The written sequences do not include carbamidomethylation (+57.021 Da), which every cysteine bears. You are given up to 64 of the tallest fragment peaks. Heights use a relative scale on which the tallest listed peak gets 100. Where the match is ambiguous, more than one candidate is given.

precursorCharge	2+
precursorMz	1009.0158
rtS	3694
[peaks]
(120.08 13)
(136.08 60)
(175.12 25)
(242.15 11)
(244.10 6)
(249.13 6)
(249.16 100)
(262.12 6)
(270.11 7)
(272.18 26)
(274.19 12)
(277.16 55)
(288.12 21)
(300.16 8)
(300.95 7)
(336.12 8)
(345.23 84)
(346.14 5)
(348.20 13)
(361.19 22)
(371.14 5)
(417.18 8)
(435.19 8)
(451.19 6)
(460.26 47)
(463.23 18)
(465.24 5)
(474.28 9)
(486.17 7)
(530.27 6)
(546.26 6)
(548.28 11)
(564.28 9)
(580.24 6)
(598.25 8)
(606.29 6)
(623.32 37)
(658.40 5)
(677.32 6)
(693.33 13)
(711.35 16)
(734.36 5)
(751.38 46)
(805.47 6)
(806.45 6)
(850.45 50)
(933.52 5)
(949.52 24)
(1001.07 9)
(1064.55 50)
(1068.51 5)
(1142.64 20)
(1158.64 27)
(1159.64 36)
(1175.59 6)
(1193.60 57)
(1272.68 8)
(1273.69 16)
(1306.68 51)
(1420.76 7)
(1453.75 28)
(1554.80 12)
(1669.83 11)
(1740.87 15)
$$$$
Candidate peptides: {"YIADTFLEDVVQYN(+0.98)AVR": 0.99}
Modifications: deamidation on N14; Elemental formula: C92H137N21O30; Calculated monoisotopic mass: 2015.9840 Da; Matched intensity: 74%; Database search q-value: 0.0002; Taxon: Brochothrix thermosphacta; Neutral mass: 2016.017 Da; Stretches of unproven order: Y1-I2
Annotation: F immonium 120.08, Y immonium 136.08, y1 175.12, a2 249.16, int(ADT-H2O) 270.11, y2 274.19, b2 277.16, int(ADT) 288.12, int(IAD) 300.16, y3 345.23, b3 348.20, int(ADTF) 435.19, y4 460.26, b4 463.23, b5-H2O 546.26, b5 564.28, y5 623.32, b6-H2O 693.33, b6 711.35, y6-NH3 734.36, y6 751.38, y7 850.45, y8 949.52, y9 1064.55, b9 1068.51, y10-H2O 1175.59, y10 1193.60, y11 1306.68, y12 1453.75, y13 1554.80, y14 1669.83, y15 1740.87

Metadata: Sample details: material: bacterial cells; medium: meat simulation medium; time: exponential growth phase. Digest: trypsin. Peptides were fragmented with HCD and the spectra were recorded on Q Exactive HF-X.